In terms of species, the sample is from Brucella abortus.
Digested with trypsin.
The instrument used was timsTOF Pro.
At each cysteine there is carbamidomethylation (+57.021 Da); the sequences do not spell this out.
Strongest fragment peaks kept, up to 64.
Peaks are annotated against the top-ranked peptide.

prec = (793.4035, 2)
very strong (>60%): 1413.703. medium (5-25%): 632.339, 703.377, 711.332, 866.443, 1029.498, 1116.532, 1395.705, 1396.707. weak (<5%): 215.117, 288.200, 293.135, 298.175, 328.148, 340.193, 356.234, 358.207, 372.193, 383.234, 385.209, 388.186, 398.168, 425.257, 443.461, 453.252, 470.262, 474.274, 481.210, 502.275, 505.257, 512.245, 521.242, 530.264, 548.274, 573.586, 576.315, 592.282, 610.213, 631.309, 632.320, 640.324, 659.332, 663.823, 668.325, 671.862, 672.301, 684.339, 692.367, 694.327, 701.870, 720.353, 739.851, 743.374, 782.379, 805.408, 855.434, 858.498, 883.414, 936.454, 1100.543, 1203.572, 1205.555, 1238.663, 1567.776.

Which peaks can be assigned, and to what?
288.200 (y2 +LR), 474.274 (y4 +GE), 632.339 (y6 +GT), 703.377 (y7 +A), 866.443 (y8 +Y), 1029.498 (y9 +Y), 1116.532 (y10 +S), 1203.572 (y11 +S), 1413.703 (y13 +PL), 383.234 (b4), 470.262 (b5 +S), 720.353 (b7 +SY), 883.414 (b8 +Y), 1395.705 (y13-18), 936.454 (b9-18), 692.367 (a7), 298.175 (internal PLS), 385.209 (internal PLSS), 548.274 (internal PLSSY), 711.332 (internal PLSSYY), 1396.707 (y13-18 M+1)

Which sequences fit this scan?
TAPLSSYYAGTGELR
Assignment confidence: 0.90

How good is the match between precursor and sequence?
theoretical_mz=793.3965; error=+8.9 ppm.

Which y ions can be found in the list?
y2, y4, y6, y7, y8, y9, y10, y11 and y13.